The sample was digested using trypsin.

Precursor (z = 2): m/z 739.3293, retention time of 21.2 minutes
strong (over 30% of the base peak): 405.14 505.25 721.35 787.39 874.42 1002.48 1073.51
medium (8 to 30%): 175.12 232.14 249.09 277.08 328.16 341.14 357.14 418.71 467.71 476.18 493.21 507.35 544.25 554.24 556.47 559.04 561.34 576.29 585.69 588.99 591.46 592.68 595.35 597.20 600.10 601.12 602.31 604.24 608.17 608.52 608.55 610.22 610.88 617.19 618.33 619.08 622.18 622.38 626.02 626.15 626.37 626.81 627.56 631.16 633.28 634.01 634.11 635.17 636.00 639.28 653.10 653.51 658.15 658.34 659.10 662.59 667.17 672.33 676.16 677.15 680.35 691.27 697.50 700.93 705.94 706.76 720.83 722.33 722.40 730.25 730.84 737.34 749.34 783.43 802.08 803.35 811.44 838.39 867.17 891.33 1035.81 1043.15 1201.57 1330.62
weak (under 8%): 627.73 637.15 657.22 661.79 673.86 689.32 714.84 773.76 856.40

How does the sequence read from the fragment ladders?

Precursor (2+) at m/z 739.3293: neutral mass 1476.644 Da.

y series (read from the C-terminus; start 19.018, water plus a proton):
y1 175.12: +156.10 = R
y2 232.14: +57.02 = G
y4 505.25: +273.11 = a mass that would fit C(+57.02) + L/I, or S + W
y5 576.29: +71.04 = A
y7 787.39: +211.10 = a mass that would fit N + P
y8 874.42: +87.03 = S
y9 1002.48: +128.06 = Q
y10 1073.51: +71.03 = A
y11 1201.57: +128.06 = Q
y12 1330.62: +129.05 = E
Last y -> MH+ (whole peptide): 147.03 = M(+15.99)

From the N-terminus, the b series, with one proton (1.007) as its origin:
b2 277.08: +276.07 = a mass that would fit E + M(+15.99)
b3 405.14: +128.06 = Q
b4 476.18: +71.04 = A
b5 604.24: +128.06 = Q
b6 691.27: +87.03 = S

So far the sequence reads M[Oxidation]EQAQS{211.10}A{273.11}GR, with masses in place of the unread parts.

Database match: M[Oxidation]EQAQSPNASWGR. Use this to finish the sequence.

Gap 211.10 -> PN (211.096)
Gap 273.11 -> SW (273.111)
Peptide mass: 1476.642 Da (calculated).

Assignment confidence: very strong
Peak assignments:
y1: 175.12
y2: 232.14
y4: 505.25
y5: 576.29
y7: 787.39
y8: 874.42
y9: 1002.48
y10: 1073.51
y11: 1201.57
y12: 1330.62
b2: 277.08
b3: 405.14
b4: 476.18
b5: 604.24
b6: 691.27
y8-H2O: 856.40
b3-CH4SO: 341.14
a2: 249.09
int(QAQ): 328.16